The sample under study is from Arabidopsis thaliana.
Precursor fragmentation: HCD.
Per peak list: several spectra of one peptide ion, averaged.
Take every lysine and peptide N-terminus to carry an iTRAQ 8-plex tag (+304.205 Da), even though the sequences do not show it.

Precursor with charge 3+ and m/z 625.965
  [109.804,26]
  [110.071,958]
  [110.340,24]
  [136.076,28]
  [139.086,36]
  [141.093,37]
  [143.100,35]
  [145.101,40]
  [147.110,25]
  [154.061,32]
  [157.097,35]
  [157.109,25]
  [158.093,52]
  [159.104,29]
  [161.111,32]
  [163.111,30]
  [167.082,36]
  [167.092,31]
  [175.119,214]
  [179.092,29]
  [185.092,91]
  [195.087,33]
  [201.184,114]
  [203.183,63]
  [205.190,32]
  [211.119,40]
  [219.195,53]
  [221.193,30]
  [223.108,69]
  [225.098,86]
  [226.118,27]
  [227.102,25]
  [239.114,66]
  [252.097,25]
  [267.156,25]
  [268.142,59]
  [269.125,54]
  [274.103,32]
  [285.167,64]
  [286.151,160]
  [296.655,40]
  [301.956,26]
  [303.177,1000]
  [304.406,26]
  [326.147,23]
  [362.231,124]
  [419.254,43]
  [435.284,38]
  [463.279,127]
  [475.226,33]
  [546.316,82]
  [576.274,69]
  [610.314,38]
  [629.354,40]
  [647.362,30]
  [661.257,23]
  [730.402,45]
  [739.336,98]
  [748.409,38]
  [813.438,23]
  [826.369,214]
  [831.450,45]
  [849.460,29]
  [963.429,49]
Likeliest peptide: GTM[Oxidation]TTTHSYTGDQR
Assignment confidence: near certain, 99%
Formula: C69[13C]7H122N23[15N]O29S; Monoisotopic mass: 1874.8735 Da
Fragment assignments:
175.119: y1
303.177: y2
475.226: y4
576.274: y5
739.336: y6
826.369: y7
963.429: y8
362.231: b1
463.279: b2
610.314: b3
157.109: y1-18
158.093: y1-17
285.167: y2-18
286.151: y2-17
546.316: b3-64
647.362: b4-64
748.409: b5-64
849.460: b6-64
435.284: a2
211.119: TH-28 internal
225.098: HS internal
239.114: TH internal
274.103: TGD internal
326.147: THS internal
110.071: H immonium
136.076: Y immonium